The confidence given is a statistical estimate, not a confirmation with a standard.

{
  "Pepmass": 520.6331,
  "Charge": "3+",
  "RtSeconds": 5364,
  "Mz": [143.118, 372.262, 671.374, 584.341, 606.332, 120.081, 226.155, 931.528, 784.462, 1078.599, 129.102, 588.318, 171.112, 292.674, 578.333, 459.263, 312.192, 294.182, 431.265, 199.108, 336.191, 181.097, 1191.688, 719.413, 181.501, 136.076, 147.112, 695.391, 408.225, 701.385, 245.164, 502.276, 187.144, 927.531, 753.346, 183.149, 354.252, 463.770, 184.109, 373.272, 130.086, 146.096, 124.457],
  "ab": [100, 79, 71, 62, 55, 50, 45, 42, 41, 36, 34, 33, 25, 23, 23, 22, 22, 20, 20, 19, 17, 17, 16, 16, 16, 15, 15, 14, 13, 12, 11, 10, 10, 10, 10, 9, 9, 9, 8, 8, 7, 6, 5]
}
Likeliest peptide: GLPTLFFISPDPKK - 0.99
Formula: C76H118N16O19; Error: +1.0 ppm; Share of listed intensity explained: 79%; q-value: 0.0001; Protein: Thioredoxin domain-containing protein (KIW84_056158, A0A9D4WYK3); Position in protein: 135-148; Observed mass: 1558.877 Da
Assigned peaks:
mz,ion
120.081,immonium F
129.102,y1-H2O
130.086,y1-NH3
143.118,a2
147.112,y1
171.112,b2
181.097,int. PT-H2O
199.108,int. PT
226.155,int. PK
292.674,y5++
294.182,int. LPT-H2O
312.192,int. LPT
336.191,y6++
354.252,y3-H2O
372.262,y3
459.263,int. PTLF
584.341,y5
606.332,int. PTLFF
671.374,y6
695.391,y12++
719.413,int. PTLFFI
784.462,y7
931.528,y8
1078.599,y9
1191.688,y10

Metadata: The origin of the sample is Lathyrus oleraceus. Sample details: material: chloroplast membrane fraction; extract: sucrose gradient membrane fraction, in-gel tryptic digest. Digestion enzyme: trypsin. The peptides were measured on Orbitrap Eclipse.